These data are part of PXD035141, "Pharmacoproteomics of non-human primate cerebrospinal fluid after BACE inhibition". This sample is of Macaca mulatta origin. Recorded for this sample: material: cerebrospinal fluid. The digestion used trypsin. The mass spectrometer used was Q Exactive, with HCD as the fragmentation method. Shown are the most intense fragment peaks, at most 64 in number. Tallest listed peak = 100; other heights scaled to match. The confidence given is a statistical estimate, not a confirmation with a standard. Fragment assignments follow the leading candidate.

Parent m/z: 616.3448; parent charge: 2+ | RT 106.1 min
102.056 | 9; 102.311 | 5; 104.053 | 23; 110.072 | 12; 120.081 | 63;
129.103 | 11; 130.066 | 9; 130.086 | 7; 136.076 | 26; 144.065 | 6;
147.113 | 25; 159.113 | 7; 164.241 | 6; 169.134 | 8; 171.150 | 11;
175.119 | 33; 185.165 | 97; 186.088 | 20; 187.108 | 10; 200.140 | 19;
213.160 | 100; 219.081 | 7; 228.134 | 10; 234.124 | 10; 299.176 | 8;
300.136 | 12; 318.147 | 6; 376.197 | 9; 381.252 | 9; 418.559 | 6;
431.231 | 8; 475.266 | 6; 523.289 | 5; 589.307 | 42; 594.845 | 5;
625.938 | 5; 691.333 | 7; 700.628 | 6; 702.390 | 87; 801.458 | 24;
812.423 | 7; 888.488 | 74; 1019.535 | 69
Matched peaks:
b2 213.16
a2 185.17
y6 702.39
y8 888.49
y9 1019.54
y5 589.31
y1 175.12
y7 801.46
imm(M) 104.05
internal-LN-CO 200.14
internal-MSV-H2O 300.14
internal-LN 228.13
internal-SV 187.11
y3 376.20
b4 431.23
internal-MS 219.08
internal-SV-CO 159.11
internal-MSV 318.15
y4 475.27
Matches:
1. VLMSVLNVNSR: 99%
Formula: C52H94N16O16S | Calculated monoisotopic mass: 1230.6754 Da | Mass error: -0.3 ppm | Bond coverage: 8 of 10 | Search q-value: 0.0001 | Protein match: Complement C2 (EGK_14737, A0A8J8XKY4) | Residues: 304-314 | Organism: Macaca mulatta | Precursor neutral mass: 1230.675 Da